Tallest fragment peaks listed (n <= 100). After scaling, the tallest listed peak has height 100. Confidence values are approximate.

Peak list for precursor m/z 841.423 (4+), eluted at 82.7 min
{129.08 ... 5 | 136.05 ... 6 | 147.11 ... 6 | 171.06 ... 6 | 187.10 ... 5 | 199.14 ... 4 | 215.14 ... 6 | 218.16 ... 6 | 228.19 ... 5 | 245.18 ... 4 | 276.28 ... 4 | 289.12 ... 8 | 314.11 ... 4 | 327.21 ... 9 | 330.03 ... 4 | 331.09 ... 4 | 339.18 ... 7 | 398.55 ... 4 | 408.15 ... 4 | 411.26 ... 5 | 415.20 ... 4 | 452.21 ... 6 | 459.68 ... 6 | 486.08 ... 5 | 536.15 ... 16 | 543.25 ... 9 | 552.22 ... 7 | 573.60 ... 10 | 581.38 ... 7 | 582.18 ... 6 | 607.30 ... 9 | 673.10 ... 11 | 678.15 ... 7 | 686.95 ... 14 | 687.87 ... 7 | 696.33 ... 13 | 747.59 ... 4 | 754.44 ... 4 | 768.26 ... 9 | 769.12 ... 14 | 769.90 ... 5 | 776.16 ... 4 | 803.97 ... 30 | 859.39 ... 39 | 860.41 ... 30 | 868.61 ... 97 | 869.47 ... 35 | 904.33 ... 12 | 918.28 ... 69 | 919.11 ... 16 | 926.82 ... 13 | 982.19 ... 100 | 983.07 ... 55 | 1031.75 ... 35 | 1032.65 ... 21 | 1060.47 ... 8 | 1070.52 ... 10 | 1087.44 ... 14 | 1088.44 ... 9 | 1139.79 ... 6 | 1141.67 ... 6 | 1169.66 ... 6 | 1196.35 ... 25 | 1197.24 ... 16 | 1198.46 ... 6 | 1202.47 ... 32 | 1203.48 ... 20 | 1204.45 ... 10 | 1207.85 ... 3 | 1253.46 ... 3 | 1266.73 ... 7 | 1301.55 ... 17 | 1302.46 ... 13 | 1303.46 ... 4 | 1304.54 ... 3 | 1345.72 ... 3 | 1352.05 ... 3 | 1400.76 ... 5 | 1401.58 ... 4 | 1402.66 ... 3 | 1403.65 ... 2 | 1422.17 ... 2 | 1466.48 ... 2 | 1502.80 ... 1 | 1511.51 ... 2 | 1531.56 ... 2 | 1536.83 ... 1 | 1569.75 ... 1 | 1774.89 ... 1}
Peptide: RGLPQLGTLGAGNHYAEVQVVDDIYDEYAAK
Probability: 0.99
Calculated monoisotopic mass: 3361.6579 Da
Bonds covered: 19 of 30
Protein match: RNA-splicing ligase RtcB homolog (rtcb.S, A0A1L8GQR4)
Residues: 214-244
Labelled peaks:
136.05 → Imm-Y
147.11 → y1
218.16 → y2
289.12 → y3
327.21 → b3
452.21 → y4
552.22 → b5
573.60 → b17-H2O+++ or b17-NH3+++
581.38 → y5
686.95 → b14++
696.33 → y6
768.26 → b15++
803.97 → b16++
859.39 → y7
868.61 → b17++
918.28 → b18++
982.19 → b19++
1031.75 → b20++
1070.52 → y9-NH3
1087.44 → y9
1088.44 → y9 isotope
1196.35 → b23++
1202.47 → y10
1203.48 → y10 isotope
1301.55 → y11
1302.46 → y11 isotope
1400.76 → y12
1401.58 → y12 isotope

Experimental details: The biological material was derived from Xenopus laevis. Recorded for this sample: material: egg extract; extract: biotinylated H3.3 N-terminal tail peptide pull-down, streptavidin beads. The enzyme used for digestion was trypsin. Instrument = Orbitrap Fusion; fragmentation = HCD. MS2 resolution: low (0.5 m/z tolerance).